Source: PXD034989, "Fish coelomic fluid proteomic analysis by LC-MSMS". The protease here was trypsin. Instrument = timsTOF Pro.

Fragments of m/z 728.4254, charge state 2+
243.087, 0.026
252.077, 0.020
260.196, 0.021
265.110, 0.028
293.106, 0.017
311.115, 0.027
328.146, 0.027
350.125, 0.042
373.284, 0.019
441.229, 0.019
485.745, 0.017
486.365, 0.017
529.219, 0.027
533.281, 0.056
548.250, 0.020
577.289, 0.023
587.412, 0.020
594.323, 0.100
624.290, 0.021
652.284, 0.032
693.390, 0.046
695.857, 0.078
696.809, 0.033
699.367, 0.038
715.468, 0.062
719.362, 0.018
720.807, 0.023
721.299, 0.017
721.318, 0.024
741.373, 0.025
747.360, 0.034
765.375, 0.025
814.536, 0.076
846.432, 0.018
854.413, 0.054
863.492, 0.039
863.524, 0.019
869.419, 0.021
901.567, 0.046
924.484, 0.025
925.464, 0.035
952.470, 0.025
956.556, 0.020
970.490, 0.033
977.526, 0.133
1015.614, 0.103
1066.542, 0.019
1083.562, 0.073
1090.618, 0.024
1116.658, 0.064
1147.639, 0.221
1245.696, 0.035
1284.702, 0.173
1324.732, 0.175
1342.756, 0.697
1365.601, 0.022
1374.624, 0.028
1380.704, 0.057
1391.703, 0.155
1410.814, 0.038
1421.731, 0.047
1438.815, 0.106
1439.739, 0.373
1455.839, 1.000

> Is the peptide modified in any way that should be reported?
No, none to report.

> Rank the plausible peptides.
LPETNSVQTLILK
Confidence: 99%

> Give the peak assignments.
260.196 -> y2+ | 328.146 -> int. PET | 373.284 -> y3+ | 441.229 -> b4+ | 486.365 -> y4+ | 529.219 -> int. PETNS | 587.412 -> y5+ | 624.290 -> b6-H2O+ | 715.468 -> y6+ | 741.373 -> b7+ | 814.536 -> y7+ | 901.567 -> y8+ | 952.470 -> b9-H2O+ | 970.490 -> b9+ | 1015.614 -> y9+ | 1066.542 -> b10-NH3+ | 1083.562 -> b10+ | 1116.658 -> y10+ | 1245.696 -> y11+ | 1324.732 -> y12-H2O+ | 1342.756 -> y12+ | 1455.839 -> prec+

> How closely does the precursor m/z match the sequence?
m/z calculated: 728.4245. Resulting error: +1.2 ppm.

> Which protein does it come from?
Apolipoprotein B-100 isoform X1 (apobb.2, A0A9R0AKD4, Cyprinus carpio), residues 1046 to 1058.

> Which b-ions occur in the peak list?
b4, b7, b9 and b10.

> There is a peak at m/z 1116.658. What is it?
The peak at m/z 1116.658 belongs to y10+, i.e. the last 10 residues (TNSVQTLILK), charge 1+.